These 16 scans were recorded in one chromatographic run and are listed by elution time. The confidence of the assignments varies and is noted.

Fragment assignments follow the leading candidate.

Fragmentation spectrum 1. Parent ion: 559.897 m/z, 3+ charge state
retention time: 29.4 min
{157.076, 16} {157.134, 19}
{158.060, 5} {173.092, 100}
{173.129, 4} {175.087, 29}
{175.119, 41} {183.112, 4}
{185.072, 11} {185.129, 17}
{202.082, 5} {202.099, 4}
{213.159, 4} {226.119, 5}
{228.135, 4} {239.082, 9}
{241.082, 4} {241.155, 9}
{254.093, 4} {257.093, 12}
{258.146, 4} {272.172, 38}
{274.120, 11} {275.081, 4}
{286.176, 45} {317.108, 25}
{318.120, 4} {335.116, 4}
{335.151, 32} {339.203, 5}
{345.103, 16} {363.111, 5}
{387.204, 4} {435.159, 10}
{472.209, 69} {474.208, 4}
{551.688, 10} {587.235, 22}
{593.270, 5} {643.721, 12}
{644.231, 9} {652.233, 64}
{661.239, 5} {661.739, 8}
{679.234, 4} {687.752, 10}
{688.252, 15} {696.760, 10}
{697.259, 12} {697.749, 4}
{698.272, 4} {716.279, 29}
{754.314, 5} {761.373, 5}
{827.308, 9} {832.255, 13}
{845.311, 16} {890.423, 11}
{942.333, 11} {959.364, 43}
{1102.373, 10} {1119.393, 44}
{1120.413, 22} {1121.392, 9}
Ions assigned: 157.134 AL-CO internal, 173.092 b2, 175.119 y1, 185.129 AL internal, 274.120 AW[+15.9949] internal, 275.081 C[+57.0215]N internal, 286.176 b3, 318.120 y2-NH3, 335.116 W[+15.9949]C[+57.0215]-CO internal, 335.151 y2, 339.203 b4-H2O, 363.111 W[+15.9949]C[+57.0215] internal, 387.204 LAW[+15.9949] internal, 472.209 y3, 551.688 y8-NH3++, 587.235 y4, 652.233 y9-H2O++, 661.239 y9++, 687.752 y10-H2O++, 688.252 y10-H2O++ 13C, 696.760 y10++, 697.259 y10++ 13C, 698.272 y5-H2O, 716.279 y5, 827.308 y6-H2O, 942.333 y7-NH3, 959.364 y7, 1102.373 y8-NH3, 1119.393 y8
Best candidate: TALAW[+15.9949]C[+57.0215]NEEDHC[+57.0215]R
Probability: 0.90
Next best: nothing close
PTMs: oxidation on W5, carbamidomethylation on C6 and carbamidomethylation on C12

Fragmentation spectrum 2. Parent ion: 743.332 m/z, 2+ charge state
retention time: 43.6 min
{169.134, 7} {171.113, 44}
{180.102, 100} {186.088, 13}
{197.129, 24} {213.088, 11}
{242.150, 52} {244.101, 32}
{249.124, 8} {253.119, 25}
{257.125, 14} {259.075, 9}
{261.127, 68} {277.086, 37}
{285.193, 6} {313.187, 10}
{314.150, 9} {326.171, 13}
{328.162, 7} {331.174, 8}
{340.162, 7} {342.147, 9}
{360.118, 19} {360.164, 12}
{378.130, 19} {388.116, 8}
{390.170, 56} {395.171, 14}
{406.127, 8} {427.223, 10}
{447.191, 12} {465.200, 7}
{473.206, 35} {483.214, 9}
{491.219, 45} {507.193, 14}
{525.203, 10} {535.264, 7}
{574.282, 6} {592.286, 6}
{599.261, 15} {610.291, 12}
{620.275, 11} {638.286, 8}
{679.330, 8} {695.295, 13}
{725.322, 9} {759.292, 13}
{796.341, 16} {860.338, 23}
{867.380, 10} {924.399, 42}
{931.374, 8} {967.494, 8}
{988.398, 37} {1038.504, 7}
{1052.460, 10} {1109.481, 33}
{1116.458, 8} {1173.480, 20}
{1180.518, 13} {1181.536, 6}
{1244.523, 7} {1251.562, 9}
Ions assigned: 171.113 b2, 242.150 b3, 257.125 AGQ internal, 285.193 a4, 313.187 b4, 328.162 AAGQ internal, 395.171 y3, 599.261 y5, 759.292 y6, 860.338 y7, 931.374 y8, 988.398 y9, 1116.458 y10, 1173.480 y11, 1244.523 y12
Best candidate: GIAAGQGATC[+57.0215]GFGM[+31.9898]R
Probability: 0.85
Next best: other (0.15)
PTMs: carbamidomethylation on C10 and dioxidation on M14

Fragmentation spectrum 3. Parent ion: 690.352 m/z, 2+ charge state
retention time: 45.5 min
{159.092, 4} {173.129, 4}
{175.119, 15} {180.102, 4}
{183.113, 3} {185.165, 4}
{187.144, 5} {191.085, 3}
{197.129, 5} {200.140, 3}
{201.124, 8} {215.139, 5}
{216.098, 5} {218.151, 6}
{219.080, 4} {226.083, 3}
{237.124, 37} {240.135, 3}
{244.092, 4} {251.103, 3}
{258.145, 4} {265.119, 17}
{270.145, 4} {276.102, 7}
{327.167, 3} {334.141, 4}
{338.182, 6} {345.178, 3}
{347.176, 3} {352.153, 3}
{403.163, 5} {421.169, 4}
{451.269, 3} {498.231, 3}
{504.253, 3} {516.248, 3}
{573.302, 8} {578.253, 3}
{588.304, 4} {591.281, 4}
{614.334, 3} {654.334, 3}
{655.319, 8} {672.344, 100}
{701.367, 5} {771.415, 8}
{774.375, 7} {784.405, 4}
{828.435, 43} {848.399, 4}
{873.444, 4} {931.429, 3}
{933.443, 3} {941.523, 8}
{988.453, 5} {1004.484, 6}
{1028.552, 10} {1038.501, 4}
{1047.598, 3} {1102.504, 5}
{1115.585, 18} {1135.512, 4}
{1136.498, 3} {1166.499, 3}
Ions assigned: 173.129 SL-CO internal, 175.119 y1, 183.113 SL-H2O internal, 197.129 VP internal, 201.124 SL internal, 216.098 ASG internal, 237.124 a2, 240.135 SLG-H2O internal, 251.103 YS internal, 258.145 SLG internal, 265.119 b2, 334.141 b3-H2O, 345.178 SSLG internal, 352.153 b3, 421.169 b4-H2O, 498.231 PASGNA internal, 504.253 y5, 591.281 b6-H2O, 654.334 y7-H2O, 655.319 y7-NH3, 672.344 y7, 771.415 y8, 828.435 y9, 941.523 y10, 1028.552 y11, 1115.585 y12
Best candidate: TYSSLGVPASGNAR
Probability: 0.99
Next best: nothing close
PTMs: none

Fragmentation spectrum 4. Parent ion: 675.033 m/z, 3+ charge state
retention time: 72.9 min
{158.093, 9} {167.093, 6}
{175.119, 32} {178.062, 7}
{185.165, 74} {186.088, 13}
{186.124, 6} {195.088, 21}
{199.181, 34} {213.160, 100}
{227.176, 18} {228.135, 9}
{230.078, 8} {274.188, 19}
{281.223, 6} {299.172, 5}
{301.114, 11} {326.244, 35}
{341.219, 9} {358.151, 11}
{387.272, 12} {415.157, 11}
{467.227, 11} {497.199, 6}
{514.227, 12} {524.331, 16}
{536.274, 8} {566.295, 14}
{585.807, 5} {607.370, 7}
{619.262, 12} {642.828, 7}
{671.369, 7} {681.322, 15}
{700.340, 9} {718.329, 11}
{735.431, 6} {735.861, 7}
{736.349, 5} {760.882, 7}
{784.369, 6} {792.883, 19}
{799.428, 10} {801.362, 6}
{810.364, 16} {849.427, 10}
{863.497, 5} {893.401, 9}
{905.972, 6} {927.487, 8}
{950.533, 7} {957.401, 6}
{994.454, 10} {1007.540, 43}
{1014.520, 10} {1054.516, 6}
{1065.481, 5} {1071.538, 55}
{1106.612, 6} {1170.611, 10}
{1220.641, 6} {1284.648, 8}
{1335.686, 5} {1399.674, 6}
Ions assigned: -
Best candidate: none found

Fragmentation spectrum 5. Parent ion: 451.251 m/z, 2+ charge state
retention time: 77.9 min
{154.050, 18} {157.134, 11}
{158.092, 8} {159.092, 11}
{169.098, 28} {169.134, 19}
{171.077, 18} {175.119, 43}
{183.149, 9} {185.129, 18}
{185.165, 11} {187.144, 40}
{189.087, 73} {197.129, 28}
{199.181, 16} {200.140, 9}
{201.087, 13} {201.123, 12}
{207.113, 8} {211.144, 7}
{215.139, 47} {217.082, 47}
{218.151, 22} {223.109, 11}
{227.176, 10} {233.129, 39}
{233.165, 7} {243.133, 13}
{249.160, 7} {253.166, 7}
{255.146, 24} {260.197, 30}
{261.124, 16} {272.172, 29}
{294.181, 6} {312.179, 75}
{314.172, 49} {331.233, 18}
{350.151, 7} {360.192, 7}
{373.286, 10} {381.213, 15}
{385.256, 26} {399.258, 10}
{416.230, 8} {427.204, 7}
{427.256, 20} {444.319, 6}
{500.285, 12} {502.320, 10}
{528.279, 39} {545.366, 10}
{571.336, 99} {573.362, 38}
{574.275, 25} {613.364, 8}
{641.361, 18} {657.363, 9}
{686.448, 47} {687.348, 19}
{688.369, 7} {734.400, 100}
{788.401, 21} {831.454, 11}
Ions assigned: 158.092 y1-NH3, 175.119 y1, 187.144 a2, 197.129 b2-H2O, 215.139 b2, 312.179 y2, 427.204 y3, 574.275 y4, 788.401 y6
Best candidate: ITIFDHR
Probability: 0.99
Next best: nothing close
PTMs: none

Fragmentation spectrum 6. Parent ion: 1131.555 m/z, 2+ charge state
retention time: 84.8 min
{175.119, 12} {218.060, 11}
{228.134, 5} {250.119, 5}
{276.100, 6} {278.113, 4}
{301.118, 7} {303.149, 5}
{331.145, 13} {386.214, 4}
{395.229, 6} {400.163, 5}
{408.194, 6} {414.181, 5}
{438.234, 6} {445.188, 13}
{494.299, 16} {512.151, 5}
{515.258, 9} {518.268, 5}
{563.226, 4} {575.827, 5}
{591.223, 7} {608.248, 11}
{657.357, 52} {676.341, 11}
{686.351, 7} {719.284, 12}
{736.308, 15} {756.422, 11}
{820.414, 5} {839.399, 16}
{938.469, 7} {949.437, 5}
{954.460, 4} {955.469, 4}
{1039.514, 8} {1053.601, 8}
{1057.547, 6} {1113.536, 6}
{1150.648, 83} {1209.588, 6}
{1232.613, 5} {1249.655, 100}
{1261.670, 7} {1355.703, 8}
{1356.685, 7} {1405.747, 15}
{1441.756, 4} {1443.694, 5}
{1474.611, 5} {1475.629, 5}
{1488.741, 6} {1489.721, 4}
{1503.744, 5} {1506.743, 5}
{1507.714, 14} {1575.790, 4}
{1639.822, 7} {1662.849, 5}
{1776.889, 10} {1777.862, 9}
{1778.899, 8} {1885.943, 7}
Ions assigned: 175.119 y1, 386.214 y3-H2O, 408.194 b3, 518.268 y5, 676.341 y7, 820.414 y16++, 839.399 y8, 938.469 y9, 1039.514 y10, 1232.613 y12-NH3, 1249.655 y12, 1405.747 y14, 1639.822 y16
Best candidate: FLM[+15.9949]QSAM[+31.9898]GVPLTVYGTGGQTR
Probability: 0.90
Next best: nothing close
PTMs: oxidation on M3 and dioxidation on M7

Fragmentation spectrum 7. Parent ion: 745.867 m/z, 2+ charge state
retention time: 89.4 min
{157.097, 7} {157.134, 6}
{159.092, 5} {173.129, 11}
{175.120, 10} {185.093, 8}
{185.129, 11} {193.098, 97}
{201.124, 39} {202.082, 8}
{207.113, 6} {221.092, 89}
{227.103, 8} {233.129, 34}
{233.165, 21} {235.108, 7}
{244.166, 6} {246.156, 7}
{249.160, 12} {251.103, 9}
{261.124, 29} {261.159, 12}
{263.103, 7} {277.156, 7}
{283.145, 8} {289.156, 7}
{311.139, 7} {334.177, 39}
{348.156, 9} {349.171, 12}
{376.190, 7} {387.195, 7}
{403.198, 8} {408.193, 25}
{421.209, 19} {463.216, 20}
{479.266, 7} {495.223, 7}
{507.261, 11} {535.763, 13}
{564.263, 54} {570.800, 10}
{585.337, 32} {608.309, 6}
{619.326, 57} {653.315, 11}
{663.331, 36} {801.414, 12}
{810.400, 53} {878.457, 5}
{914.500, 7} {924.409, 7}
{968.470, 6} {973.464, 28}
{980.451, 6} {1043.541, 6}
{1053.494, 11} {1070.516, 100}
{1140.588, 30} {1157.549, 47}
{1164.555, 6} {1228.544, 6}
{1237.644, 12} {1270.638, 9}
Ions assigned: -
Best candidate: unassigned

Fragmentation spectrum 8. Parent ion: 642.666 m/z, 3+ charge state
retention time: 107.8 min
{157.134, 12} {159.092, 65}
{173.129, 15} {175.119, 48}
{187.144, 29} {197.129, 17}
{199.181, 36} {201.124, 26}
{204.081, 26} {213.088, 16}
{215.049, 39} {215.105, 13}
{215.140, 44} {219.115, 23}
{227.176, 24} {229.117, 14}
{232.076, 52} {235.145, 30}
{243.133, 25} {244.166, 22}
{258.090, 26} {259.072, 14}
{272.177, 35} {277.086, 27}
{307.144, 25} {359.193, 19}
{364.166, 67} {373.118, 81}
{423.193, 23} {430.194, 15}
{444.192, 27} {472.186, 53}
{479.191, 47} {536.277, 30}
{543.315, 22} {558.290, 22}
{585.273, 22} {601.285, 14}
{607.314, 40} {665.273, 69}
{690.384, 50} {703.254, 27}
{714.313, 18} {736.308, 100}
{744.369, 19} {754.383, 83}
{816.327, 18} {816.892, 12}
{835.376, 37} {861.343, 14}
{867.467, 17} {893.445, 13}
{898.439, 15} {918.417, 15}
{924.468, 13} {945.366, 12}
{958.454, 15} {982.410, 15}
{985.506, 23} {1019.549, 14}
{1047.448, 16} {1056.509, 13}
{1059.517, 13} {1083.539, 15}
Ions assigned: 159.092 imm W, 430.194 b4, 558.290 b5, 607.314 y5, 744.369 b6, 754.383 y6, 867.467 y7, 1059.517 b9, 1083.539 y9
Best candidate: KGD[+14.0157]DKWVDTIFSLMEK
Probability: 0.35
Next best: KGDD[+14.0157]KWVDTIFSLMEK (0.35); K[+14.0157]GDDKWVDTIFSLMEK (0.15); other (0.15)

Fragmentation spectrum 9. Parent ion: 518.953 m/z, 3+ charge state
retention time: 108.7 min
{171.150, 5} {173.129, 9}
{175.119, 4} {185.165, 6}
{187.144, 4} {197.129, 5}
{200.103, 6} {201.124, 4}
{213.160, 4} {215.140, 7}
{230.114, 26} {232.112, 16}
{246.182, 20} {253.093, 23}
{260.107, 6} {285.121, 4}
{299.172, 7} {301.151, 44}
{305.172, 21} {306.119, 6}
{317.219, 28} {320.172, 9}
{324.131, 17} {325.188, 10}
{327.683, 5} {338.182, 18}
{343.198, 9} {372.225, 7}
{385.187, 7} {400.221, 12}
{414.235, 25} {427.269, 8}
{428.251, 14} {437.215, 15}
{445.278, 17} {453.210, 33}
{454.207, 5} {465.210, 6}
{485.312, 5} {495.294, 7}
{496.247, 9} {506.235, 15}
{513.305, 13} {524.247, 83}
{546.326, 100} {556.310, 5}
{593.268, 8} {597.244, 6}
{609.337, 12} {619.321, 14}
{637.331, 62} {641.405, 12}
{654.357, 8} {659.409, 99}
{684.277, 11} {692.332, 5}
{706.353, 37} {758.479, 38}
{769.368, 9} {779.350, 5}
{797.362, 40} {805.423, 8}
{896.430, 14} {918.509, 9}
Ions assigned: -
Best candidate: none found

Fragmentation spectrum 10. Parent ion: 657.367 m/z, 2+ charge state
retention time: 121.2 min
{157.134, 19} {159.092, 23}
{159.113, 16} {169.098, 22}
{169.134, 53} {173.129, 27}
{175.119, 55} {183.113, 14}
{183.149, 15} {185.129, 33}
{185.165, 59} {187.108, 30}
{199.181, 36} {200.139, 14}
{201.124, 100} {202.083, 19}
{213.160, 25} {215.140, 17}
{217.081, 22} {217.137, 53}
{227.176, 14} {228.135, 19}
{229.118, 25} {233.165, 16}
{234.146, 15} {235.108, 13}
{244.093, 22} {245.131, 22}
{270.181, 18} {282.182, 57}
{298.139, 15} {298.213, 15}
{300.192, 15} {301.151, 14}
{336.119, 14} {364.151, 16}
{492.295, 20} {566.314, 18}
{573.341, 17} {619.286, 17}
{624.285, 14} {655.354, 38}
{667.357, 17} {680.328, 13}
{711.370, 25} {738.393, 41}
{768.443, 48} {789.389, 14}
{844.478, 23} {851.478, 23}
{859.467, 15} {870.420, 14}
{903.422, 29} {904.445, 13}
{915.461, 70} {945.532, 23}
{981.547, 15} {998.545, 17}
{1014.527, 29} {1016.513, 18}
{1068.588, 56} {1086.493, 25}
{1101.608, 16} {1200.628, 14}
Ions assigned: 175.119 y1, 217.137 a2, 245.131 b2, 492.295 y4, 655.354 y5, 768.443 y6, 981.547 y8, 1068.588 y9
Best candidate: IMSNVLYFIGR via the M+1 peak
Probability: 0.99
Next best: nothing close
PTMs: none

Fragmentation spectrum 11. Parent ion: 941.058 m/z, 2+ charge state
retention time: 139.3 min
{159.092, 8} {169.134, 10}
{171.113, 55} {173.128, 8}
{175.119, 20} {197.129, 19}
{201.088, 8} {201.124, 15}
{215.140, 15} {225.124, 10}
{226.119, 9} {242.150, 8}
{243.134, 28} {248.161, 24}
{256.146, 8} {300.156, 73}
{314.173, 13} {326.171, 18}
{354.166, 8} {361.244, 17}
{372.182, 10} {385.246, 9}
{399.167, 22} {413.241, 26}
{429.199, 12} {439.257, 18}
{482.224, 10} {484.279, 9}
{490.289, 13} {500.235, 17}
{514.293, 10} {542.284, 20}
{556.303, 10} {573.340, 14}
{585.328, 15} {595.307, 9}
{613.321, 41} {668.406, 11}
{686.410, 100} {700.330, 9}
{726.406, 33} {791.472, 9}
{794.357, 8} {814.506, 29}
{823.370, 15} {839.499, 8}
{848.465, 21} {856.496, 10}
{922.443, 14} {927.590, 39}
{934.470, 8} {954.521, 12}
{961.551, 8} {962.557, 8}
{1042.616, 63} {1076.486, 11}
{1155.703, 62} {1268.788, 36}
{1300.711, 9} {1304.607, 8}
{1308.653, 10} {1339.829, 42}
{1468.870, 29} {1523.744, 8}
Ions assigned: -
Best candidate: no peptide assigned

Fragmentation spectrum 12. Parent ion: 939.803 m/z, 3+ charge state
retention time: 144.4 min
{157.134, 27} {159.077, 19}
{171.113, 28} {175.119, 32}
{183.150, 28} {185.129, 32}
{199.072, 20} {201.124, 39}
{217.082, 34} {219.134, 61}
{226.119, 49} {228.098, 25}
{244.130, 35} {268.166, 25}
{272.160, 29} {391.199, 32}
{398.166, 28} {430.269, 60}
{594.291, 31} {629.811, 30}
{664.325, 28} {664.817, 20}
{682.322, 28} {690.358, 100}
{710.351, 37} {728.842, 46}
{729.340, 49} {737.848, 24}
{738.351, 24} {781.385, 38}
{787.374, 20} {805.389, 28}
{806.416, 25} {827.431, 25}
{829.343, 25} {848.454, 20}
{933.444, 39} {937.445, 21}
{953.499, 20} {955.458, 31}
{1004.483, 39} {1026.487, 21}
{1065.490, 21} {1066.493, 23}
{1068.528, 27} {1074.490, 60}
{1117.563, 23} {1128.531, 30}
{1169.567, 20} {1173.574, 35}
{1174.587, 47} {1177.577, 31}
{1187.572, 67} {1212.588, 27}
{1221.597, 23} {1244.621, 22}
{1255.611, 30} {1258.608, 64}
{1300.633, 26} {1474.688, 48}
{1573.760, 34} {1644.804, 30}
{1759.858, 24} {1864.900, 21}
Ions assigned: 157.134 LA-CO internal, 159.077 AS internal, 171.113 GL internal, 185.129 LA internal, 199.072 SE-H2O internal, 201.124 y2-H2O, 217.082 SE internal, 219.134 y2, 226.119 PQ internal, 244.130 DK internal, 272.160 y3-H2O, 391.199 FDK internal, 398.166 PQGD internal, 430.269 b4, 594.291 b12++, 629.811 b13++, 664.325 b14-H2O++, 664.817 b14-NH3++, 728.842 b15-H2O++, 729.340 b15-NH3++, 737.848 b15++, 738.351 b15++ 13C, 787.374 b16++, 806.416 y8, 827.431 b8, 953.499 y9, 1074.490 b11, 1169.567 b12-H2O, 1173.574 y11, 1174.587 y11 13C, 1177.577 b23++, 1187.572 b12, 1212.588 b24-NH3++, 1244.621 y12, 1255.611 b25-H2O++, 1258.608 b13, 1474.688 b15, 1573.760 b16, 1644.804 b17, 1864.900 b19
Best candidate: KLSTPQGDCSGLASEVAGYFDKVSSALS
Probability: 0.90
Next best: nothing close
PTMs: none

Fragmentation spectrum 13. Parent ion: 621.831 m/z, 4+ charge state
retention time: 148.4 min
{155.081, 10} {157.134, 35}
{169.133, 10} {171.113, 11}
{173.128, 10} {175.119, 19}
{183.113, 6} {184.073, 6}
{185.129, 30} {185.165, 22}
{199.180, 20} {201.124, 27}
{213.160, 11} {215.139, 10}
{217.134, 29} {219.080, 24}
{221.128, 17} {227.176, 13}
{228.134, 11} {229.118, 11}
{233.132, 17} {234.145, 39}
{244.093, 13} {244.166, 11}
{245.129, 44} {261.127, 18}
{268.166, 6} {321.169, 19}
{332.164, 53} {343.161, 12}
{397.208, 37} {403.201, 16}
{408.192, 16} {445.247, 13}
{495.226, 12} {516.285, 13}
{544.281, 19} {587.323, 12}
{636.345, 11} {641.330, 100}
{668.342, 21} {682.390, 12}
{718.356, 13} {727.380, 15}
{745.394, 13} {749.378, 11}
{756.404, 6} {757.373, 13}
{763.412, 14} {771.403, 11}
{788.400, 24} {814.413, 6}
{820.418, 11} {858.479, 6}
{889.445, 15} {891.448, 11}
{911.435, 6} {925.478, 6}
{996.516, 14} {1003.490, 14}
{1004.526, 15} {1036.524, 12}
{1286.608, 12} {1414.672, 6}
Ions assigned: 157.134 a2, 171.113 GL internal, 185.129 b2, 185.165 IV-CO internal, 199.180 LI-CO internal, 213.160 IV internal, 217.134 FP-CO internal, 219.080 AM[+15.9949] internal, 227.176 LI internal, 228.134 VQ internal, 233.132 M[+15.9949]L-CO internal, 234.145 y2, 245.129 FP internal, 261.127 M[+15.9949]L internal, 268.166 b3-CH4SO, 321.169 y5++, 332.164 b3, 397.208 y3, 403.201 AM[+15.9949]LA internal, 408.192 PFY internal, 445.247 b4, 495.226 PFYS internal, 516.285 b5, 544.281 y4, 587.323 b6, 641.330 y5, 727.380 b8-H2O, 745.394 b8, 757.373 y12++, 788.400 y6, 858.479 b9, 889.445 y7, 1036.524 y8, 1286.608 y10, 1414.672 y11
Best candidate: IAM[+15.9949]LAATGLIVQDLFTFPFYSK with a sodium ion in place of a proton (+21.982 Da) (unlocalised)
Probability: 0.90
Next best: nothing close

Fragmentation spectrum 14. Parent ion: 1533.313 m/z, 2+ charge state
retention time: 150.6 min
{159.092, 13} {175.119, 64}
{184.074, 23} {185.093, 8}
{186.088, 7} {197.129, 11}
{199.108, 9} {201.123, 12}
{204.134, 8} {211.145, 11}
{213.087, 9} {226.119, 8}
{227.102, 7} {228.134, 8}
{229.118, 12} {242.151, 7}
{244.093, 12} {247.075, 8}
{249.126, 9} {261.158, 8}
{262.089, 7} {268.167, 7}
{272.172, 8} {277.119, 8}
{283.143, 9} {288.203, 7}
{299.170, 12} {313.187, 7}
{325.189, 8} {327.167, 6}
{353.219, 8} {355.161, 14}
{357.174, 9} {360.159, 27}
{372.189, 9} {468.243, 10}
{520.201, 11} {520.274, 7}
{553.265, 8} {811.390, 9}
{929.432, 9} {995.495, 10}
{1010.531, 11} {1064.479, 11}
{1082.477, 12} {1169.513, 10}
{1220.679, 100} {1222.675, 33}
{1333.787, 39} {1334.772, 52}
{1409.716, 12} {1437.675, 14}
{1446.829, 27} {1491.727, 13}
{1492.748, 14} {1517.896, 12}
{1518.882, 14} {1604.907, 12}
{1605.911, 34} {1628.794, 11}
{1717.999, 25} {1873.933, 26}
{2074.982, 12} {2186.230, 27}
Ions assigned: 175.119 y1, 247.075 b2, 288.203 y2, 299.170 GQI internal, 355.161 PEQ internal, 360.159 b3, 468.243 PEQI internal, 520.201 FEQD internal, 1010.531 y8, 1220.679 y10, 1446.829 y12, 1517.896 y13, 1604.907 y14, 1605.911 y14 13C, 1717.999 y15
Best candidate: DMIFEQDPEQILSAILPLYFNGQILR via the M+2 peak
Probability: 0.65
Next best: DMIFEQDPEQ[+0.9840]ILSAILPLYFNGQILR via the M+1 peak (0.25)

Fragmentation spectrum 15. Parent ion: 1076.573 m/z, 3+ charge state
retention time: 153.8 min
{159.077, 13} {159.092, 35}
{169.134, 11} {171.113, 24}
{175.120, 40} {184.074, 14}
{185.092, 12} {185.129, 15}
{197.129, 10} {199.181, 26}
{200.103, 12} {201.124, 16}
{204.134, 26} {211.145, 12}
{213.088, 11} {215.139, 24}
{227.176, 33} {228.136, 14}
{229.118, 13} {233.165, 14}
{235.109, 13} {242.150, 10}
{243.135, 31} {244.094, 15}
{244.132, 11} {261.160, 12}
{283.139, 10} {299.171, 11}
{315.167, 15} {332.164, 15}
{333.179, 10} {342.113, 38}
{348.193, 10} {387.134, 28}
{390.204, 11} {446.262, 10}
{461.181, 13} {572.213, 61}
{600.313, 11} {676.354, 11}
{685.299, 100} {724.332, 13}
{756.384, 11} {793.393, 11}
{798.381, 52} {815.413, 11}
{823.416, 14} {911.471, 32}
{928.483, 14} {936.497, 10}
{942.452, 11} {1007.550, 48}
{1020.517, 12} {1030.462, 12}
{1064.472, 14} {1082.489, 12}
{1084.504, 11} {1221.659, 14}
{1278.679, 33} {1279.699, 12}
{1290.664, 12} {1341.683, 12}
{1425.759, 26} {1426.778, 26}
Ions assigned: -
Best candidate: unknown

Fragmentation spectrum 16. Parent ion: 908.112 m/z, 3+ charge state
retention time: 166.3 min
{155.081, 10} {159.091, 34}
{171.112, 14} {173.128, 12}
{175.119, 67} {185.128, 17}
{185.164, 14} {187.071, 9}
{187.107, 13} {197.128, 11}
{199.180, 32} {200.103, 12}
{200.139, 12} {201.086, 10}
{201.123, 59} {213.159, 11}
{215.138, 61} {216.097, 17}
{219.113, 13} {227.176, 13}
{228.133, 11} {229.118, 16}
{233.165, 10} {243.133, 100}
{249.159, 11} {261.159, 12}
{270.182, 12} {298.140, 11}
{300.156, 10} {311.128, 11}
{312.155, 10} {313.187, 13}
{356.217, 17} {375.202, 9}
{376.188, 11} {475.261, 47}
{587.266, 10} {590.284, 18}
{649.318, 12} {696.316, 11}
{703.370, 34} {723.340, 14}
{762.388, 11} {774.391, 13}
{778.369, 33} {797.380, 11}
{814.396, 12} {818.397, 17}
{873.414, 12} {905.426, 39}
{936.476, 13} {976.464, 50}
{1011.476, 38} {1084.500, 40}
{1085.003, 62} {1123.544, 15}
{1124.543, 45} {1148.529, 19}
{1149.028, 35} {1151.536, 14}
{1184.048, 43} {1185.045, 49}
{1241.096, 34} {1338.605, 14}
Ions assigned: 175.119 y1, 215.138 a2, 243.133 b2, 313.187 LAQ internal, 356.217 b3, 475.261 y4, 590.284 y5, 703.370 y6, 818.397 y7, 905.426 y8, 976.464 y9, 1084.500 y19++, 1085.003 y19++ 13C, 1123.544 y10, 1148.529 y20++, 1149.028 y20++ 13C, 1184.048 y21++, 1338.605 y12
Best candidate: LELAQFAELEAFSQFASDLDQATR plus a sodium ion in place of a proton (+21.982 Da), site not determined
Probability: 0.90
Next best: nothing close

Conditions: Protein digestion was performed with trypsin. Instrument: Q Exactive.